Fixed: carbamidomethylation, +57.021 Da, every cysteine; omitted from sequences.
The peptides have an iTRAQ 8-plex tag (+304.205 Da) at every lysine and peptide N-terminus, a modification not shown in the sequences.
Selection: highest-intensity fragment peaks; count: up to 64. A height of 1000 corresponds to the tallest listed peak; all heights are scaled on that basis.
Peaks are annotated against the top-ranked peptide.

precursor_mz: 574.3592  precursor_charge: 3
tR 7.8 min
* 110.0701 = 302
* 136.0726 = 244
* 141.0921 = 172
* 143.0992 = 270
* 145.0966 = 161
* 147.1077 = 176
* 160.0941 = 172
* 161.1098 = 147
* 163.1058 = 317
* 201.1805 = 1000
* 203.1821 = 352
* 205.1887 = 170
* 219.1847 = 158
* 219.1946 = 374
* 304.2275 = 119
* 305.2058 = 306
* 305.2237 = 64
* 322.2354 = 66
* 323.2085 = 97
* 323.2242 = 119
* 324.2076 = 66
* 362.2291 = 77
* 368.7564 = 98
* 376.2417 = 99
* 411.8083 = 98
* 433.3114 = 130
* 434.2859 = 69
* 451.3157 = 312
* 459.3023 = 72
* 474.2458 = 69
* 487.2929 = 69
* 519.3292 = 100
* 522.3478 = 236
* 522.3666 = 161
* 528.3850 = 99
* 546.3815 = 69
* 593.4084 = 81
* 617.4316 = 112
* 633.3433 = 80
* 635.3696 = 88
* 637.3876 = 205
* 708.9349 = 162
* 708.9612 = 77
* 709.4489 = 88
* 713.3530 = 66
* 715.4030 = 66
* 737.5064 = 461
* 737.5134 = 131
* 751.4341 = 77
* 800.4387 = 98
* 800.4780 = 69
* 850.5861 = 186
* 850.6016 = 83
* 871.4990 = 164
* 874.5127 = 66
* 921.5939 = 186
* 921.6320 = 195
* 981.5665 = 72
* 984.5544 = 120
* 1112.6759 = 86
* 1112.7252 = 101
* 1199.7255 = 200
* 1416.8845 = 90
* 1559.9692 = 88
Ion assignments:
- y1+, 451.3157
- y2+, 522.3478
- y3+, 637.3876
- y4+, 800.4387
- y5+, 871.4990
- y6+, 984.5544
- b1+, 737.5134
- b2+, 850.6016
- b3+, 921.6320
- b5+, 1199.7255
- y1-NH3+, 434.2859
Candidate: KIAYDAK - firm, 99%
Mods: only the fixed ones | Theoretical neutral mass: 1720.0651 Da | Mass error: -5.4 ppm | Share of listed intensity explained: 18% | Neutral mass: 1720.056 Da | Residues the ladder does not order: none

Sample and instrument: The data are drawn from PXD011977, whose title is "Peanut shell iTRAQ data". Sample: Arachis hypogaea. Experimental condition: run type: fraction series; material: shell; extract: high-pH reversed-phase peptide fraction; itraq channels: mixed treatment conditions. Peptides were generated by digestion with trypsin. The peptides were measured on TripleTOF 5600.